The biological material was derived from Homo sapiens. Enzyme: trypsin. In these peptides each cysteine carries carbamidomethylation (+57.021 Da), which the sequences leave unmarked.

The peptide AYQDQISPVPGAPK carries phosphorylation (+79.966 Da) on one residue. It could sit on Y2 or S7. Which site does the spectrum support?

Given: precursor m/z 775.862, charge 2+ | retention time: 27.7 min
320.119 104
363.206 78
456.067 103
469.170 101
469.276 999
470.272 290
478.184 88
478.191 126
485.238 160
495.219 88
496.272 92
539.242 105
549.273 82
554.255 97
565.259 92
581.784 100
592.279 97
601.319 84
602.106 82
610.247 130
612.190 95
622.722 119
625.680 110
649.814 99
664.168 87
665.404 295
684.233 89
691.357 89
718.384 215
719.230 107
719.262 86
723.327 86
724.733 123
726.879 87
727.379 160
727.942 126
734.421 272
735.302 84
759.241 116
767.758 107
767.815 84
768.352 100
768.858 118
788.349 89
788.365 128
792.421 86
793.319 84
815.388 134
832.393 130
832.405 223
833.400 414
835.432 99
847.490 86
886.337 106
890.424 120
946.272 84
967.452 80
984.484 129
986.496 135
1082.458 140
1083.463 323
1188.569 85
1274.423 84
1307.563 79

The peptide is AYQDQIS[+79.9663]PVPGAPK; the site is S7. Modification at S7 explains b(4)+ at 478.191, y(8)+ at 832.393 and y(11)+ at 1188.569; modification at Y2 does not.

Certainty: high
Peak annotations:
  469.276 y(5)+
  665.404 y(7)+
  832.393 y(8)+
  1188.569 y(11)+
  478.191 b(4)+
  886.337 b(7)+
  1082.458 b(9)+
  1307.563 b(12)+
  734.421 y(8)-H3PO4+
  847.490 y(9)-H3PO4+
  649.814 y(12)-H2O++
  691.357 y(13)-H3PO4++
  788.365 b(7)-H3PO4+
  984.484 b(9)-H3PO4+
  726.879 parent-H3PO4++
  485.238 internal QDQI